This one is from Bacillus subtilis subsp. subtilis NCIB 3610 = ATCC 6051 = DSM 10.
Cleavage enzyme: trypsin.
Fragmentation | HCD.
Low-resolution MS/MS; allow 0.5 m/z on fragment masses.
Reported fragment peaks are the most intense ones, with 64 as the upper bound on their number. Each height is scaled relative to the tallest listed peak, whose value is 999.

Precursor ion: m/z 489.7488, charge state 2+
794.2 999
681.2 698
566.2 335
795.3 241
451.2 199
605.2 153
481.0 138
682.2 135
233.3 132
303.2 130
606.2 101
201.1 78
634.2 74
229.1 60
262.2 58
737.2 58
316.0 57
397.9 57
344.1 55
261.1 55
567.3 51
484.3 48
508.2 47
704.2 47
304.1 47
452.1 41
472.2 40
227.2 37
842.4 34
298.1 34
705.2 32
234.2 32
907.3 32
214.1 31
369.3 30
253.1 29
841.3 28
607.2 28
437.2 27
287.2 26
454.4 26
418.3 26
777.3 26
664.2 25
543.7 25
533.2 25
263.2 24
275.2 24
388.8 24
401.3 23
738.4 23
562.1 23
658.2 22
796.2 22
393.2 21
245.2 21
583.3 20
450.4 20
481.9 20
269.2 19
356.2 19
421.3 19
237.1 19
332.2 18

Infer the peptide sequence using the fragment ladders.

A neutral mass of 977.483 Da follows from the precursor at m/z 489.7488 with charge 2+.

y series, reading in from the C-terminus, initial value water plus a proton (19.018):
y2 304.1: +285.1 = a gap that may be E + R, or V + W (this step gives no order)
y3 451.2: +147.1 = F
y4 566.2: +115.0 = D
y5 681.2: +115.0 = D
y6 794.2: +113.0 = L/I
y7 907.3: +113.1 = L/I
From the end of the y ladder to the whole peptide (MH+): 71.2 = A

That gives ALLDDF{285.1}; these steps do not settle the rest. L = Leu or Ile.

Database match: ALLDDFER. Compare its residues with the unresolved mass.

285.1 = ER (calculated 285.144)
Total: 977.482 Da calculated, 977.483 Da from the precursor.

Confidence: 0.99
Fragment annotation: y6 at 794.2 | y5 at 681.2 | y4 at 566.2 | y6 13C at 795.3 | y3 at 451.2 | p-H2O²⁺ at 481.0 | y5 13C at 682.2 | y4 13C at 567.3 | y2 at 304.1 | y3 13C at 452.1 | b3 at 298.1 | y7 at 907.3 | y2-NH3 at 287.2 | y6-NH3 at 777.3